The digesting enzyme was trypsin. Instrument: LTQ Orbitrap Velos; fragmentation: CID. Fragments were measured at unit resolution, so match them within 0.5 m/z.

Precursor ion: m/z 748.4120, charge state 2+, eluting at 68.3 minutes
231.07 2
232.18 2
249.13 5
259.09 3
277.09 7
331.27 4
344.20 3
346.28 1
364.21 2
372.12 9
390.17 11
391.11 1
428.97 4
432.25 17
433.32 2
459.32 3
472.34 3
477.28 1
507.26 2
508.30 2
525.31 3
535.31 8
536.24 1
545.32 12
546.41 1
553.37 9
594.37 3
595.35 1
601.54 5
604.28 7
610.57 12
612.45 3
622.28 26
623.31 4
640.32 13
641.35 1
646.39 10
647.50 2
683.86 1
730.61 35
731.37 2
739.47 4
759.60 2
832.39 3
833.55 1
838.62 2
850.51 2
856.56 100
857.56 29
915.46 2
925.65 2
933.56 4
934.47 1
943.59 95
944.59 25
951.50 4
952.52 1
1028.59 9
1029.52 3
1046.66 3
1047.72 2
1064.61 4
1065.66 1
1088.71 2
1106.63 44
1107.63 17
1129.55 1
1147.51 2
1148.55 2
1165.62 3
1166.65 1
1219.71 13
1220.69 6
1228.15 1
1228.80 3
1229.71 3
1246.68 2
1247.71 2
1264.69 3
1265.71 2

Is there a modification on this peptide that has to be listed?
No.

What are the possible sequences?
1. EFLYSPLTLTVGR	high

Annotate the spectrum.
856.56 → y8
943.59 → y9
1106.63 → y10
857.56 → y8 isotope
622.28 → b5-H2O
944.59 → y9 isotope
1107.63 → y10 isotope
432.25 → y4
1219.71 → y11
640.32 → b5
610.57 → y11^2
545.32 → y5
390.17 → b3
646.39 → y6
372.12 → b3-H2O
553.37 → b4
535.31 → b4-H2O
277.09 → b2
1220.69 → y11 isotope
249.13 → a2
933.56 → b8-H2O
1064.61 → b9
331.27 → y3
428.97 → y8^2
951.50 → b8
739.47 → parent-H2O^2
525.31 → a4
472.34 → y9^2
832.39 → b7-H2O
1046.66 → b9-H2O
1264.69 → b11
259.09 → b2-H2O
612.45 → a5
1165.62 → b10
232.18 → y2
433.32 → y4 isotope
1246.68 → b11-H2O
1147.51 → b10-H2O
1088.71 → y10-H2O
1247.71 → b11-H2O isotope
1148.55 → b10-H2O isotope
1265.71 → b11 isotope
647.50 → y6 isotope
833.55 → b7-H2O isotope
641.35 → b5 isotope
536.24 → b4-H2O isotope
391.11 → b3 isotope
934.47 → b8-H2O isotope
546.41 → y5 isotope
952.52 → b8 isotope
1166.65 → b10 isotope
1065.66 → b9 isotope

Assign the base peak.
m/z 856.56 corresponds to y8, i.e. the last 8 residues (PLTLTVGR), charge 1+.